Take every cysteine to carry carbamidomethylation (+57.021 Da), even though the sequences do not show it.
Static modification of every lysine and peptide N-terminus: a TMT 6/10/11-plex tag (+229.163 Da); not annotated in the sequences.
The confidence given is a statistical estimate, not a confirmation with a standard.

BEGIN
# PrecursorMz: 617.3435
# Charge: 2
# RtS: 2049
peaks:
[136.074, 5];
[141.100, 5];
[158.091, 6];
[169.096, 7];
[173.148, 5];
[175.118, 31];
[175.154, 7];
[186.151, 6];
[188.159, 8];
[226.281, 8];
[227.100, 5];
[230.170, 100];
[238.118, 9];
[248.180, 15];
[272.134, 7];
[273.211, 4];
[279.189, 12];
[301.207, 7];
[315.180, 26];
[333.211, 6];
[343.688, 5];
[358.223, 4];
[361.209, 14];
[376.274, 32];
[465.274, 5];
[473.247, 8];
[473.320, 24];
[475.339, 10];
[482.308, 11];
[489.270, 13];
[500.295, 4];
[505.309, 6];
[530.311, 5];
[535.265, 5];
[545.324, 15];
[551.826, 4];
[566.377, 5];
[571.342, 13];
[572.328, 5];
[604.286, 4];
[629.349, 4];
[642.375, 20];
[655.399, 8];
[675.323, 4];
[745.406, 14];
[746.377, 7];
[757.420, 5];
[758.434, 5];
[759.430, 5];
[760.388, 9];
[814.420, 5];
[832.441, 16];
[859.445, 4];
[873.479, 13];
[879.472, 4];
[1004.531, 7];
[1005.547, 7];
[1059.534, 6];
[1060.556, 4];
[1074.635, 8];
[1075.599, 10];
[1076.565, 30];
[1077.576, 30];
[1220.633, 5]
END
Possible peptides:
#1 MLAAESINR [99%]
PTMs: only the fixed ones | Intensity explained: 36% | Backbone bonds with an ion: 6 of 8 | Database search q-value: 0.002 | Protein match: Serine-protein kinase ATM (ATM, Q13315) | Position in protein: 1087-1095 | Neutral mass: 1232.672 Da | Order not shown by the fragments: A4-E5, I7-N8
Identified fragments:
* 175.118 = y1
* 489.270 = y4
* 760.388 = y7
* 873.479 = y8
* 361.209 = b1
* 545.324 = b3
* 745.406 = b5
* 832.441 = b6
* 158.091 = y1-NH3
* 272.134 = y2-NH3
* 814.420 = b6-H2O
* 333.211 = a1
* 230.170 = whole tag

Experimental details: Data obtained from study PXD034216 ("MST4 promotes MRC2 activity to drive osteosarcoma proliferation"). Sampled organism(s): Homo sapiens. Experimental condition: strain: SaOS-2; material: osteosarcoma cells; tmt mix: MST4 overexpression and empty vector control, three replicates each. Protease for the digest: trypsin. The peptide ions were fragmented by HCD; the mass spectrometer was Orbitrap Fusion.